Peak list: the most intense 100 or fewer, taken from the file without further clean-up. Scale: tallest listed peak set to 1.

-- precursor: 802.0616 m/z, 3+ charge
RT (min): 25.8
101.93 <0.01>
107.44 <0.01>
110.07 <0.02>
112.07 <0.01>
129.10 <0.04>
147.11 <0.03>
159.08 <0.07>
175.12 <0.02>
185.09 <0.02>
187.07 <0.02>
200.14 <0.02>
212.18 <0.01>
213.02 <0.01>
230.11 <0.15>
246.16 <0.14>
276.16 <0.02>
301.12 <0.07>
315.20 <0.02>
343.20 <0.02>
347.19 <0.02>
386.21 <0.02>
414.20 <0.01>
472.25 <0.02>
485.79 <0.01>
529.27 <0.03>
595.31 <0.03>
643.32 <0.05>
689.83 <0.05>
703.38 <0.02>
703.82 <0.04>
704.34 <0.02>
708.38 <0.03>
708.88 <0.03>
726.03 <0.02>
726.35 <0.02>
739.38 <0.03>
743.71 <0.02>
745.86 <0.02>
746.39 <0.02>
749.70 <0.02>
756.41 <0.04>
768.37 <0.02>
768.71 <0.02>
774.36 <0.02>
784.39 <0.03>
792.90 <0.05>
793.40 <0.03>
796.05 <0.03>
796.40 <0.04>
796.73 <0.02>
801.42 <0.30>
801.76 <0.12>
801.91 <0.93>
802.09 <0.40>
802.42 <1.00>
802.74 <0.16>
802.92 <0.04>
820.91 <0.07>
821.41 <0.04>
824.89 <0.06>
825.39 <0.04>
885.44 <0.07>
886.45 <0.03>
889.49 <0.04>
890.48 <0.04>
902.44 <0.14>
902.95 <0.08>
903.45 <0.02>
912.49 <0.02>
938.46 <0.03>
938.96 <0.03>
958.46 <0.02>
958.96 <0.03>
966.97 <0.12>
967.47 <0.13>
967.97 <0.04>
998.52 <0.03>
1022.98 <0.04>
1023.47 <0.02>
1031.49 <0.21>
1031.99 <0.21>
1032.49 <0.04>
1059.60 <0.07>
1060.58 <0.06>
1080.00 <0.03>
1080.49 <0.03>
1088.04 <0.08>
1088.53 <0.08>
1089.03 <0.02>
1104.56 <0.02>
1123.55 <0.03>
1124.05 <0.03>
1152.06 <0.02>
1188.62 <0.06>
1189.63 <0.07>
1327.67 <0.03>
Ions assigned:
110.07,immonium H
159.08,b2
175.12,y1
187.07,int AD
230.11,b3
246.16,y2
315.20,a4
343.20,b4
414.20,y4-18
472.25,b5
529.27,y5
643.32,y6
703.82,b12^2+
739.38,y13^2+
756.41,y7
796.05,prec-18^3+
796.40,prec-17^3+
796.73,prec-17^3+ isotope
820.91,y14^2+
821.41,y14^2+ isotope
824.89,b14^2+
825.39,b14^2+ isotope
885.44,y8
886.45,y8 isotope
902.44,y15^2+
938.46,b16^2+
938.96,b16^2+ isotope
958.46,y16-17^2+
958.96,y16-17^2+ isotope
966.97,y16^2+
967.47,y16^2+ isotope
967.97,y16^2+ 2nd isotope
998.52,y9
1022.98,y17-17^2+
1023.47,y17-17^2+ isotope
1031.49,y17^2+
1031.99,y17^2+ isotope
1032.49,y17^2+ 2nd isotope
1080.00,b19^2+
1080.49,b19^2+ isotope
1088.04,y18^2+
1088.53,y18^2+ isotope
1089.03,y18^2+ 2nd isotope
1123.55,y19^2+
1124.05,y19^2+ isotope
1152.06,y20^2+
Possible peptides:
#1 TGALEEYYGREHLEINPADAR	0.99
PTMs: none
Precursor mass error: +7.3 ppm
Share of listed intensity explained: 37%
Cleavages seen: 15 of 20
Protein match: Formate dehydrogenase (NADP) alpha subunit (SAMN02745219_03250, A0A1M6LVE9)
Location: 434-454
Neutral mass: 2403.163 Da
Stretches of unproven order: G9-H12, P17-D19

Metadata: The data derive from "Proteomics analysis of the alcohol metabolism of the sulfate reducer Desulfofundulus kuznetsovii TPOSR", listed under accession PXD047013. Sampled organism(s): Desulfofundulus sp. TPOSR. Sample conditions: strain: TPOSR (DSM 110707); genome: GCF_011393055.1; material: cells; treatment: methanol (20 mM) as electron donor; time: mid-exponential phase. The protease here was trypsin. Peptides were fragmented with HCD and the spectra were recorded on Orbitrap Exploris 480.